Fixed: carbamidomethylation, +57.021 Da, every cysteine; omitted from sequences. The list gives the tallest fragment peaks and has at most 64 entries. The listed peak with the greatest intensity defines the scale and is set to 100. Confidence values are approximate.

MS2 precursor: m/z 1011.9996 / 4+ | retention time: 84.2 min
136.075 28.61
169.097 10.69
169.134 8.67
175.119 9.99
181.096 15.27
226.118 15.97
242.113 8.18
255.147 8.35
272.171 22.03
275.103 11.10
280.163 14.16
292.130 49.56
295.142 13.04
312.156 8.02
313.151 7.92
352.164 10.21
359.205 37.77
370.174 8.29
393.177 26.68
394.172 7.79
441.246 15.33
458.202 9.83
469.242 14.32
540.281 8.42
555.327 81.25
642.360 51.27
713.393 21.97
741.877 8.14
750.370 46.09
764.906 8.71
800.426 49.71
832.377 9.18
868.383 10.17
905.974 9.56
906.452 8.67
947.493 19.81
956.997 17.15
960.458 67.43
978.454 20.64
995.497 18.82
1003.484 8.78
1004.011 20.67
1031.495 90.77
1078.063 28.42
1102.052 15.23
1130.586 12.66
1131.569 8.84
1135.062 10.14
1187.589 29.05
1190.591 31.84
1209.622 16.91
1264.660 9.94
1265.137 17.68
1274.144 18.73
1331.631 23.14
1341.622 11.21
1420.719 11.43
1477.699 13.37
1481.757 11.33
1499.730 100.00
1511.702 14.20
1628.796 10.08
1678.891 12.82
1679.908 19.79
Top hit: YQTPGSSFPLSATRPVETSPVTLEPAGSGVACSASPVSPR
Conf.: 90%
Could also be: none close
Mods: only the fixed ones | Matched intensity: 67% | Cleavages seen: 16 of 39 | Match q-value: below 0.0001 | Source protein: Uncharacterized protein (TGME49_235340, S8EWI7) | Taxon: Toxoplasma gondii | Order not shown by the fragments: Y1-Q2, P4-F8, P9-V21, T22-E24, P25-A26, G27-S28, G29-V30, P36-V37
Explained peaks:
| m/z | ion |
|---|---|
| 175.12 | y1 |
| 272.17 | y2 |
| 359.21 | y3 |
| 555.33 | y5 |
| 642.36 | y6 |
| 713.39 | y7 |
| 800.43 | y8 |
| 960.46 | y9 |
| 1031.50 | y10 |
| 1187.59 | y12 |
| 1331.63 | y14 |
| 1499.73 | y16 |
| 750.37 | y16++ |
| 292.13 | b2 |
| 393.18 | b3 |
| 868.38 | b8 |
| 1102.05 | b21++ |
| 255.15 | y2-NH3 |
| 441.25 | y4-NH3 |
| 275.10 | b2-NH3 |
| 995.50 | b19-NH3++ |
| 1265.14 | b24-NH3++ |
| 1420.72 | b28-H2O++ |
| 169.10 | int PA |
| 226.12 | int PAG |
| 242.11 | int PGS |
| 313.15 | int PAGS |
| 370.17 | int PAGSG |
| 469.24 | int PAGSGV |
| 136.08 | immonium Y |

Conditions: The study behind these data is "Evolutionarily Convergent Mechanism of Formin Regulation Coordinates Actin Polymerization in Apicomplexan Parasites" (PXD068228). The biological source of the sample is Toxoplasma gondii ME49. Experimental condition: strain: ME49; extract: in-gel tryptic digest. Protease for the digest: trypsin. The measurements were made on Orbitrap Eclipse.